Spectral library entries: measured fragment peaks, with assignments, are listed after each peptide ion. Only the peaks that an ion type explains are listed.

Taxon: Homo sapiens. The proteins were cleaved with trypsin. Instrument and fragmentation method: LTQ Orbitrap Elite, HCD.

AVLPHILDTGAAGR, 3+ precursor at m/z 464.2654
129.065 | 27 "internal GA"
143.118 | 999 "a2"
158.091 | 32 "y1-NH3"
171.112 | 379 "b2"
175.118 | 59 "y1"
183.149 | 133 "internal LP-CO"
207.124 | 73 "internal PH-CO"
211.144 | 25 "internal LP"
215.113 | 27 "y2-NH3"
223.155 | 221 "internal HI-CO"
232.140 | 62 "y2"
235.119 | 583 "internal PH"
251.150 | 197 "internal HI"
257.123 | 31 "internal GAAG"
266.643 | 18 "y6++"
286.149 | 27 "y3-NH3"
303.178 | 169 "y3"
348.203 | 230 "internal LPH"
364.234 | 19 "internal HIL"
374.214 | 115 "y4"
431.236 | 296 "y5"
461.288 | 78 "internal LPHI"
479.258 | 46 "internal HILD"
496.765 | 59 "y10-H2O++"
505.772 | 434 "y10++"
532.282 | 326 "y6"
545.294 | 49 "y11-H2O++"
554.298 | 300 "y11++"
576.315 | 89 "internal PHILD"
610.838 | 58 "y12++"
629.298 | 26 "y7-H2O"
631.397 | 37 "b6"
647.310 | 309 "y7"
742.387 | 83 "y8-H2O"
760.393 | 688 "y8"
855.470 | 51 "y9-H2O"
859.503 | 19 "b8"
873.478 | 485 "y9"
1010.537 | 160 "y10"
1107.584 | 30 "y11"
Reliability: very strong